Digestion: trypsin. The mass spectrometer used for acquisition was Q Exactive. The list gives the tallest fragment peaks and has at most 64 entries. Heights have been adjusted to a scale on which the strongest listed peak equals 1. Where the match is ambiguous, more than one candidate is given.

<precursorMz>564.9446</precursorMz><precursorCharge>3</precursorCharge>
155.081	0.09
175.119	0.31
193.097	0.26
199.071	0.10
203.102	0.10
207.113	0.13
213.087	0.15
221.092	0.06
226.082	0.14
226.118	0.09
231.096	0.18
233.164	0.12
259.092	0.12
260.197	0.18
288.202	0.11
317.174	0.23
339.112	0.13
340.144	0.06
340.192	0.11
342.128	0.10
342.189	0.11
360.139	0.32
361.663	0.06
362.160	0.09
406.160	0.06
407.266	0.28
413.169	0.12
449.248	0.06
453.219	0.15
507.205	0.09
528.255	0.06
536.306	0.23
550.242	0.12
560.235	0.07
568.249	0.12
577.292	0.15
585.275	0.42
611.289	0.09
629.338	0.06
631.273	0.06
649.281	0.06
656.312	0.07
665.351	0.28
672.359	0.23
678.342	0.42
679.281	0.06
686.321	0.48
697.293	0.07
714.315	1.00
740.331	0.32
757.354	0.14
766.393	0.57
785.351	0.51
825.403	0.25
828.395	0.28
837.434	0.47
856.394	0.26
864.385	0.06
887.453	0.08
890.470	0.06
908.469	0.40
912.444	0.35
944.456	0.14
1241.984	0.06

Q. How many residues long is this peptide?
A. Its length is 15 residues.

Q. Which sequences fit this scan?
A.
1) GQRENEAAATEEFIK [0.99]

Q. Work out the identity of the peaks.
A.
y2 260.197
y3 407.266
y4 536.306
y5 665.351
y6 766.393
y7 837.434
y8 908.469
b3 342.189
b5 585.275
b6 714.315
b7 785.351
b8 856.394
y8-H2O 890.470
b4-H2O 453.219
b5-NH3 568.249
b6-NH3 697.293
a6 686.321
a7 757.354
a8 828.395
TE-CO internal 203.102
TE-H2O internal 213.087
TE internal 231.096
EE internal 259.092
TEE-H2O internal 342.128
TEE internal 360.139
EEF internal 406.160
TEEF internal 507.205
QREN internal 528.255

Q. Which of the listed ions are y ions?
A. y2, y3, y4, y5, y6, y7 and y8.

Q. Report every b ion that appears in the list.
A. b3, b5, b6, b7 and b8.

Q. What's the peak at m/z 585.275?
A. The ion at m/z 585.275 is b5, corresponding to the first 5 residues (GQREN), charge 1+.

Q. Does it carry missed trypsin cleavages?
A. The sequence shows 1: after R3.